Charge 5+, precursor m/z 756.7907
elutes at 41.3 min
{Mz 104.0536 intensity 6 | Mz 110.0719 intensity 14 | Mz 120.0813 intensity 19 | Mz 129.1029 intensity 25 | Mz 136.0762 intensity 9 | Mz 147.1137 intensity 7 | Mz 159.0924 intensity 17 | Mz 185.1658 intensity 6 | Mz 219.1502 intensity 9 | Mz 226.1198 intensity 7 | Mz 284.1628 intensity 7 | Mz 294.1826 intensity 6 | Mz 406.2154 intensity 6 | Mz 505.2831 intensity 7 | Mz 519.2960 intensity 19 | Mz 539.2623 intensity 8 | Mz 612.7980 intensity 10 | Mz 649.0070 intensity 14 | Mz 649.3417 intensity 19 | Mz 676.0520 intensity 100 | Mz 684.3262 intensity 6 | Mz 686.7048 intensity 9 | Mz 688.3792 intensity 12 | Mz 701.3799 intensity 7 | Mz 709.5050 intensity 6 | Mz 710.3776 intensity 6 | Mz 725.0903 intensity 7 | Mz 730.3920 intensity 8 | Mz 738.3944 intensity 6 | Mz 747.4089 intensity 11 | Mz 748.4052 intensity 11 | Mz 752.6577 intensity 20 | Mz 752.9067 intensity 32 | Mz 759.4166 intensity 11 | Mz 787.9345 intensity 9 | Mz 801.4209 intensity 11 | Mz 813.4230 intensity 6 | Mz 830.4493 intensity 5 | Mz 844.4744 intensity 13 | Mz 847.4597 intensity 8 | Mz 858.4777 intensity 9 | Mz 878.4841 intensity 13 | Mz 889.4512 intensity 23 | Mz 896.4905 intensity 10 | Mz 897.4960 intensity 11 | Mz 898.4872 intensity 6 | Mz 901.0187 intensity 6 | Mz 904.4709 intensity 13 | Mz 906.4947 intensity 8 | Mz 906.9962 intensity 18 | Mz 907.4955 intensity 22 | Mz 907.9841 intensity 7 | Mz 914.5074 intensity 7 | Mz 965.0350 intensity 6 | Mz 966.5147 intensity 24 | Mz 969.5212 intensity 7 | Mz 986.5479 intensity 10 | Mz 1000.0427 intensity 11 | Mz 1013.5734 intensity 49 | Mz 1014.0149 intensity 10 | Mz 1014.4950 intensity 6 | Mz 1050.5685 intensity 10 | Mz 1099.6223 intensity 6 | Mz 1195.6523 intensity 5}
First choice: STIVMYWNKEAFKAAGLDPDKAPANWQELVAMGK
How sure: tentative, 60%
Neutral mass: 3778.917 Da
Peaks accounted for:
m/z 147.1137: y1
m/z 406.2154: y4
m/z 505.2831: y5
m/z 747.4089: y7
m/z 129.1029: y1-H2O
m/z 730.3920: y7-NH3
m/z 284.1628: b3-H2O
m/z 104.0536: imm(M)
m/z 120.0813: imm(F)
m/z 136.0762: imm(Y)
m/z 159.0924: imm(W)

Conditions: The study covers Nitratidesulfovibrio vulgaris str. Hildenborough and Methanococcus maripaludis S2. Experimental condition: material: whole cells; medium: CCMA medium, anaerobic, 37 °C; time: stationary phase. Proteins were subjected to digestion with trypsin. Recorded with HCD fragmentation (instrument: Orbitrap Exploris 480).